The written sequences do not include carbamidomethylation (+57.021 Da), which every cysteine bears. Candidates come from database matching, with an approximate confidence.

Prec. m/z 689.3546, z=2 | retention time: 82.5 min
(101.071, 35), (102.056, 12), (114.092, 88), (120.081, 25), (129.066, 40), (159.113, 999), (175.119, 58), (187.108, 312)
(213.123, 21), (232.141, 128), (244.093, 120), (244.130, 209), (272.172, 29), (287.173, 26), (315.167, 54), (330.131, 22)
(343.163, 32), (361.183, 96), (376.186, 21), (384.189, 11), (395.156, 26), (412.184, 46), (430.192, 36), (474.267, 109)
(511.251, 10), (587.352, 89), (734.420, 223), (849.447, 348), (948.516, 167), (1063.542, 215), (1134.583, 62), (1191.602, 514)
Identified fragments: [(175.119, "y1 +R"), (232.141, "y2 +G"), (361.183, "y3 +E"), (474.267, "y4 +I"), (587.352, "y5 +L"), (734.420, "y6 +F"), (849.447, "y7 +D"), (948.516, "y8 +V"), (1063.542, "y9 +D"), (1134.583, "y10 +A"), (1191.602, "y11 +G"), (187.108, "b2 +SV"), (244.130, "b3 +G"), (315.167, "b4 +A"), (430.192, "b5 +D"), (412.184, "b5-18"), (511.251, "b6-18"), (159.113, "a2"), (287.173, "a4"), (101.071, "internal GA-28"), (129.066, "internal GA"), (244.093, "internal GAD"), (330.131, "internal DVD"), (343.163, "internal VGAD"), (376.186, "internal DFL"), (102.056, "E immonium"), (120.081, "F immonium")]
Putative peptide: SVGADVDFLIEGR, confident, 99%
PTMs: none | Chemical formula: C60H96N16O21 | Calculated monoisotopic mass: 1376.6936 Da | Error: +0.8 ppm | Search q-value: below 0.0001 | Source protein: Leucine--tRNA ligase (leuS, A0A4Y4B777) | Precursor neutral mass: 1376.695 Da

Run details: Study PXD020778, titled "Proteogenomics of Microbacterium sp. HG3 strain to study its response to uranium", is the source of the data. Organism of origin: Microbacterium sp. Experimental condition: strain: HG3. The digesting enzyme was trypsin. The instrument in this experiment was Q Exactive HF.